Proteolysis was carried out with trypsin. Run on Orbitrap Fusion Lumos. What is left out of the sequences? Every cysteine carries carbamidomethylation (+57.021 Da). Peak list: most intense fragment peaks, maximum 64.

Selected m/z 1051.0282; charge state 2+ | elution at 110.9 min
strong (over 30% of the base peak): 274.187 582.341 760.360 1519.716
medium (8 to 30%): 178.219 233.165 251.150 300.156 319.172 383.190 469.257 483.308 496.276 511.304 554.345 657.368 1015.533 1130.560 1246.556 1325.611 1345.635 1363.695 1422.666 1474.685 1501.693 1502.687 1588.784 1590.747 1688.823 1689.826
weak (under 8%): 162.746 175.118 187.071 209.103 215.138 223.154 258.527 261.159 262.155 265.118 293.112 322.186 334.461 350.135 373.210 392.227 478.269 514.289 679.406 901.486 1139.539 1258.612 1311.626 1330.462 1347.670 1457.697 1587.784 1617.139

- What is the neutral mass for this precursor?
  Subtract 1.00728 from the m/z and multiply the result by 2: 2100.042 Da.

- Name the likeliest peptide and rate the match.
  EGIITIESQDGGPFPQLGSR (prob. 99%)

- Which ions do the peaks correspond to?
  y1 = 175.12 | b2 = 187.07 | y2 = 262.16 | b3 = 300.16 | y3 = 319.17 | b5-H2O = 496.28 | b5 = 514.29 | y6 = 657.37 | y8 = 901.49 | y10 = 1015.53 | y11 = 1130.56 | y12 = 1258.61 | y13 = 1345.64 | y14 = 1474.69 | y15 = 1587.78 | y15 isotope = 1588.78 | y16 = 1688.82 | y16 isotope = 1689.83